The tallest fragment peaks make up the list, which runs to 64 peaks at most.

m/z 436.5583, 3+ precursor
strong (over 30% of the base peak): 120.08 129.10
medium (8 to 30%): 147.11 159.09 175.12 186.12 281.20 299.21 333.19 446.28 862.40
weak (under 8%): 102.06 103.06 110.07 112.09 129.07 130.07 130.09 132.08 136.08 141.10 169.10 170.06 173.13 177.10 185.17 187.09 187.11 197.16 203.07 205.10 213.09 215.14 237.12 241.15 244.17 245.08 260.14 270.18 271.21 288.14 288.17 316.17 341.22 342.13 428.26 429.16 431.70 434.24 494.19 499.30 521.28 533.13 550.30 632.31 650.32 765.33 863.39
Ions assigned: {"147.11": "y1+", "434.24": "y3+", "521.28": "y4+", "650.32": "y5+", "862.40": "y7+", "431.70": "y7++", "205.10": "b2+", "333.19": "b3+", "446.28": "b4+", "129.10": "y1-H2O+", "130.09": "y1-NH3+", "632.31": "y5-H2O+", "187.09": "b2-H2O+", "316.17": "b3-NH3+", "428.26": "b4-H2O+", "177.10": "a2+", "186.12": "GK internal", "213.09": "PD internal", "245.08": "DE internal", "260.14": "TW-CO internal", "288.14": "TW internal", "299.21": "GKI internal", "342.13": "PDE internal", "429.16": "PDES internal", "102.06": "Imm-E", "120.08": "Imm-F", "159.09": "Imm-W"}
Top candidate: FGKIPDESTWK (0.99)
Modified residues: none; Chemical formula: C61H90N14O18; Calculated monoisotopic mass: 1306.6558 Da; Explained intensity: 77%; Cleavages seen: 7 of 10

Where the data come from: The material is from Neurospora crassa. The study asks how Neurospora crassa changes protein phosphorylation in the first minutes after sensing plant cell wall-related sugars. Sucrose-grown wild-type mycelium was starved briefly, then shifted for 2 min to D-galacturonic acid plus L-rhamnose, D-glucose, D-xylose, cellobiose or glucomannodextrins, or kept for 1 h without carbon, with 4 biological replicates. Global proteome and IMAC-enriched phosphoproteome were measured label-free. Sample conditions: strain: FGSC 2489; genotype: wild type; medium: Vogel's salts, pre-grown on 2% sucrose; treatment: D-xylose; dose: 2 mM; time: 2 minute. Proteolysis: trypsin. Instrument = Q Exactive.